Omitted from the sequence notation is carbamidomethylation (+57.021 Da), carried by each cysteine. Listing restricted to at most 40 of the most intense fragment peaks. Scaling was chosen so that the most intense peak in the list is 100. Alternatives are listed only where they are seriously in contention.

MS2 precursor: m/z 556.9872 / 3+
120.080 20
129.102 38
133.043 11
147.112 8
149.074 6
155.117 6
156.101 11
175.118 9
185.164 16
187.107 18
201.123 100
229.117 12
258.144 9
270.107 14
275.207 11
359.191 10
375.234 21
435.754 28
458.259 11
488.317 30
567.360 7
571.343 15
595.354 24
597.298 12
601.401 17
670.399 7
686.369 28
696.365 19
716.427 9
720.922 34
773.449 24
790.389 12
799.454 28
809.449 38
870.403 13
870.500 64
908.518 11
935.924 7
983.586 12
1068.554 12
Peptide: unassigned

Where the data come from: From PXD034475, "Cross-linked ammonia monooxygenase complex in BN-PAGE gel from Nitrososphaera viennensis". Sample species: Nitrososphaera viennensis EN76. The study investigates the subunit composition and structure of the archaeal ammonia monooxygenase (AMO) complex. This dataset holds the in-gel DSSO cross-linking of the AMO band cut from a blue-native PAGE gel of Nitrososphaera viennensis membrane extracts, one sample measured with and without FAIMS at several compensation voltages. The sample: strain: EN76; material: membrane protein complex (ammonia monooxygenase band); treatment: DSSO cross-linking; medium: freshwater medium with ammonium chloride and pyruvate, continuous culture; extract: DDM membrane extract, BN-PAGE band 7. The sample was digested using trypsin. Fragmentation by HCD; spectra measured on Q Exactive HF.